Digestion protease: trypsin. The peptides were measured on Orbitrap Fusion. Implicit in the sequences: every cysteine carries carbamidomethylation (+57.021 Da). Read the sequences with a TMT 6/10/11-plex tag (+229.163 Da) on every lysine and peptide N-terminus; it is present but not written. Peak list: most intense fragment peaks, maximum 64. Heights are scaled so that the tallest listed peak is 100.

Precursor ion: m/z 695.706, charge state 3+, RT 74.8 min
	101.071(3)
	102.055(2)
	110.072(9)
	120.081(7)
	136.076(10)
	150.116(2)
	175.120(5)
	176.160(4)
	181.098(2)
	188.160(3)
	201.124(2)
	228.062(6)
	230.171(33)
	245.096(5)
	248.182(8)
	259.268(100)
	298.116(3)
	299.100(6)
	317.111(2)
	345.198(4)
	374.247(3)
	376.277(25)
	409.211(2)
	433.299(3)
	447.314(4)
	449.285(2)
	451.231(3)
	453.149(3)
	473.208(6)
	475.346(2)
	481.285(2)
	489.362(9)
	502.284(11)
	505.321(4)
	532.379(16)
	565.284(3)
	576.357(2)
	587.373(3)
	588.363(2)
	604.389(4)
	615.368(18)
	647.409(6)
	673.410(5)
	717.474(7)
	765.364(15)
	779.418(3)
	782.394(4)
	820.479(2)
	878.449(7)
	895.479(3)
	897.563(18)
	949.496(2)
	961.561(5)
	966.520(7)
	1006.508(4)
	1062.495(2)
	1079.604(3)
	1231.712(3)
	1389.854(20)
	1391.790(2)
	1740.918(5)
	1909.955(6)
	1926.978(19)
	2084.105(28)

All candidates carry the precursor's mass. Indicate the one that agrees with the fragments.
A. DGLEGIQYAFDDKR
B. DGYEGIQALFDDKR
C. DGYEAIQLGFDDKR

Best fit: C
Matched b and y ions by option: 5 for A, 7 for B and 12 for C.

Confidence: very high, 99%
Assignments:
- 175.120: y1
- 532.379: y2
- 647.409: y3
- 966.520: y6
- 1079.604: y7
- 1391.790: y10
- 1740.918: y13
- 345.198: b1
- 565.284: b3
- 765.364: b5
- 878.449: b6
- 1006.508: b7
- 949.496: y6-NH3
- 101.071: imm Q
- 102.055: imm E
- 120.081: imm F
- 136.076: imm Y
- 230.171: tag ion